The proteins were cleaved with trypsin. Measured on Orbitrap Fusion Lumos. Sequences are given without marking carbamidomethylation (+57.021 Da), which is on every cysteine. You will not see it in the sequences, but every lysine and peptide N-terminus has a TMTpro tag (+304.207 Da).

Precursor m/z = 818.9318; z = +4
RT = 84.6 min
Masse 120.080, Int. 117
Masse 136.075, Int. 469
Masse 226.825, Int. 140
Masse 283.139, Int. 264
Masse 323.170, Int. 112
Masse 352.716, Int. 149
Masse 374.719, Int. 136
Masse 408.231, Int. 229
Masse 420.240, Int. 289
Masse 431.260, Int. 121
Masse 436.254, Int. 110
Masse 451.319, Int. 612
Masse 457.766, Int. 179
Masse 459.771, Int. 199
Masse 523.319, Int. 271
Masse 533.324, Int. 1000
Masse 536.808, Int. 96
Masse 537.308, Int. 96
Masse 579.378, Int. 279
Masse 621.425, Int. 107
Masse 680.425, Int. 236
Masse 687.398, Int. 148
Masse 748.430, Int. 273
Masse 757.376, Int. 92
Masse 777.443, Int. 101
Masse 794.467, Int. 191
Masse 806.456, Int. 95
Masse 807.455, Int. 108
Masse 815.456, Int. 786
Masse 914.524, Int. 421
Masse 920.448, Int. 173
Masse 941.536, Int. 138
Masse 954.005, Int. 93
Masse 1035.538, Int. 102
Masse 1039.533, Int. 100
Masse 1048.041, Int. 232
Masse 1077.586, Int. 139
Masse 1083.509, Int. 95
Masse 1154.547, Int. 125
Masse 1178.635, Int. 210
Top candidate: DIPGQVYTPPQLGTYYYAFNTQK [very strong]
Modified residues: only the fixed ones
Chemical formula: C141[13C]14H228N30[15N]4O43
Calculated monoisotopic mass: 3271.7051 Da
Error: -2.1 ppm
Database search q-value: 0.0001
Peak assignments: b2 (533.324) | b5 (815.456) | y1 (451.319) | imm. Y (136.075) | b6 (914.524) | b1 (420.240) | y2 (579.378) | internal PGQ (283.139) | y3 (680.425) | y15++ (1048.041) | b8 (1178.635) | y4 (794.467) | b4 (687.398) | b7 (1077.586) | y5 (941.536) | imm. F (120.080) | internal PPQ (323.170) | internal PPQL (436.254) | y4-NH3 (777.443) | y15-NH3++ (1039.533)